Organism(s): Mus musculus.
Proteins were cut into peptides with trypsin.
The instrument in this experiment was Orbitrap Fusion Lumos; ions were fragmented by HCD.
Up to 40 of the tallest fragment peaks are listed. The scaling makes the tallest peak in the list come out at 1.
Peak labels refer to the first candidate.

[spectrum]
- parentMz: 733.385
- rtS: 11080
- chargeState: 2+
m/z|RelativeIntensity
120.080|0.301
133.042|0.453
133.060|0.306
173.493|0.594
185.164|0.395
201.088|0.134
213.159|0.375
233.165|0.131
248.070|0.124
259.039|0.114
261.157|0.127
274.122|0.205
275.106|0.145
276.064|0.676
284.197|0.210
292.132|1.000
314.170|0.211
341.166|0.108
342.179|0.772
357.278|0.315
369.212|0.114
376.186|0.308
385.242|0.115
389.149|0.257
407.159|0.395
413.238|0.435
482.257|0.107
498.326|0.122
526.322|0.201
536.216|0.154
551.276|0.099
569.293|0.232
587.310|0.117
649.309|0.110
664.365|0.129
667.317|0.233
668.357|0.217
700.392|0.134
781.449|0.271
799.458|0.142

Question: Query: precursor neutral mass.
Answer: Computed: 1464.755 Da. Method: (m/z − 1.00728) × 2.

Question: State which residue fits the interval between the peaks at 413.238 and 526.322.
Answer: Taking the difference yields 113.084, in agreement with leucine or isoleucine (L/I), residue mass 113.084.

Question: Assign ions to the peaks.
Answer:
292.13 y2
276.06 DC[Carbamidomethyl] internal
133.04 C(cam) immonium
413.24 b4
185.16 a2
407.16 y3
213.16 b2
376.19 FLD internal
120.08 F immonium
781.45 b8-H2O
389.15 y3-H2O
667.32 y5
314.17 AEI internal
284.20 b3
274.12 y2-H2O
526.32 b5
536.22 FLDC[Carbamidomethyl] internal
799.46 b8
201.09 AE internal
700.39 b7
233.17 FL-CO internal
261.16 FL internal
248.07 DC[Carbamidomethyl]-CO internal
498.33 a5
385.24 a4
649.31 y5-H2O

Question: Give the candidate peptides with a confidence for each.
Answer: LVAEISSVFLDC[Carbamidomethyl]L
Conf.: very high

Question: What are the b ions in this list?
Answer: b2, b3, b4, b5, b7 and b8.

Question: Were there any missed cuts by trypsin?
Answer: There are none.